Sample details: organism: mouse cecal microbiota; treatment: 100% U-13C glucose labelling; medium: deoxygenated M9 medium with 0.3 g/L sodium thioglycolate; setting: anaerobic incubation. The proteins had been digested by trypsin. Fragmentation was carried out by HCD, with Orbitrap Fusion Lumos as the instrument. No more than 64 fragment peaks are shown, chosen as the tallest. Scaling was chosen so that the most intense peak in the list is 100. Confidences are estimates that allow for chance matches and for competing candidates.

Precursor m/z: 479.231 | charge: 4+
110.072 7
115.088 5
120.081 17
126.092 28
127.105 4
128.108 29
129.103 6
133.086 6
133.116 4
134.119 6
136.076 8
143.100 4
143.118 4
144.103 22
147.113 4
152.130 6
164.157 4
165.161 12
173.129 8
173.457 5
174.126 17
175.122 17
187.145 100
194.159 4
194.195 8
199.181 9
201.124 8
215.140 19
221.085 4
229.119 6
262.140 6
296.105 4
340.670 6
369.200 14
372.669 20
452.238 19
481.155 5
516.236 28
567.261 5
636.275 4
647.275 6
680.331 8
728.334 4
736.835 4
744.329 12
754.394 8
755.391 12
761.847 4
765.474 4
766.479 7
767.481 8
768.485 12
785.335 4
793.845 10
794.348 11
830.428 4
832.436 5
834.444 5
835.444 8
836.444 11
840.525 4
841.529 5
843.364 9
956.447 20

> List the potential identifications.
  TLIDSLHEFNPMM[+15.9949]GHR (0.95)

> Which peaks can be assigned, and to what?
110.072	immonium H
120.081	immonium F
187.145	a2
215.140	b2
340.670	y6-CH4SO++
369.200	y3
372.669	y6++
452.238	y4-CH4SO
516.236	y4
567.261	y14+++
636.275	y10++
647.275	y5
680.331	y6-CH4SO
744.329	y6
761.847	y13-CH4SO++
785.335	y13-NH3++
793.845	y13++
794.348	y13++ isotope